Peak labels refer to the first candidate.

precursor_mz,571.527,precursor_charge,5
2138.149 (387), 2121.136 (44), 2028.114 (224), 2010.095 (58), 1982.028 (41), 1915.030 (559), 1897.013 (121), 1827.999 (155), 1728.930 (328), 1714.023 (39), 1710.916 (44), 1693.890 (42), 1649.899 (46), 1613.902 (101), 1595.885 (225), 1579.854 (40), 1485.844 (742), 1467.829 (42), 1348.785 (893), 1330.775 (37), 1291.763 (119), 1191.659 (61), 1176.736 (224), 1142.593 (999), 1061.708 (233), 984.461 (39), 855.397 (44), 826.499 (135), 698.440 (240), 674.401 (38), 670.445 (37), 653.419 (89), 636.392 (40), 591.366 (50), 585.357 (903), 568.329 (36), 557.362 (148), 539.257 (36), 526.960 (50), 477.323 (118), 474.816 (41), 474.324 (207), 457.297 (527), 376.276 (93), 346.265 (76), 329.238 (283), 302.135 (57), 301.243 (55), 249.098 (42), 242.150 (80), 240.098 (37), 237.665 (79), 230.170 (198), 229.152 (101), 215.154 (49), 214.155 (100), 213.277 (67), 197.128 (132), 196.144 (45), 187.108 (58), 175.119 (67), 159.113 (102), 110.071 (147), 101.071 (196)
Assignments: 101.071 -> imm Q, 110.071 -> imm H, 159.113 -> int(SV-CO), 187.108 -> int(SV), 214.155 -> int(QL-CO), 230.170 -> intact tag, 242.150 -> int(QL), 301.243 -> a1, 302.135 -> int(SVD), 329.238 -> b1, 376.276 -> y1, 457.297 -> b2, 474.816 -> y4 2+, 477.323 -> y2, 557.362 -> a3, 568.329 -> b3-NH3, 585.357 -> b3, 591.366 -> y3, 670.445 -> a4, 698.440 -> b4, 826.499 -> b5, 1061.708 -> y5, 1176.736 -> y6, 1291.763 -> y7, 1330.775 -> y8-H2O, 1348.785 -> y8, 1467.829 -> y9-H2O, 1485.844 -> y9, 1595.885 -> y10-H2O, 1613.902 -> y10, 1710.916 -> y11-H2O, 1728.930 -> y11, 1827.999 -> y12, 1897.013 -> y13-H2O, 1915.030 -> y13, 2010.095 -> y14-H2O, 2028.114 -> y14, 2138.149 -> y15-H2O
First choice: [TMT6plex]-VQQLQISVDQHGDN[Deamidated]LK[TMT6plex]NTK[TMT6plex]
Reliability: near certain, 99%
Next best: nothing close
Modified residues: a TMT 6/10/11-plex tag on the N-terminus, deamidation on N14, a TMT 6/10/11-plex tag on K16 and a TMT 6/10/11-plex tag on K19
Backbone bonds with an ion: 18 of 18
Protein: Keratin, type II cytoskeletal 4 (KRT4, P19013)
Location: 334-352
Species: Homo sapiens
Measured neutral mass: 2852.599 Da
Order not shown by the fragments: none

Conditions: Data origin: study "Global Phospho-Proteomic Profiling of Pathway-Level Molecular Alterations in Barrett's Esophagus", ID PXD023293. The biological material was derived from Homo sapiens. The sample: material: esophageal biopsy; multiplexed: Barrett's esophagus, paired adjacent normal and non-Barrett's control biopsies. The proteins had been digested by trypsin. Which instrument? Q Exactive HF-X. The software merged each recognised isotope cluster into one peak at charge 1.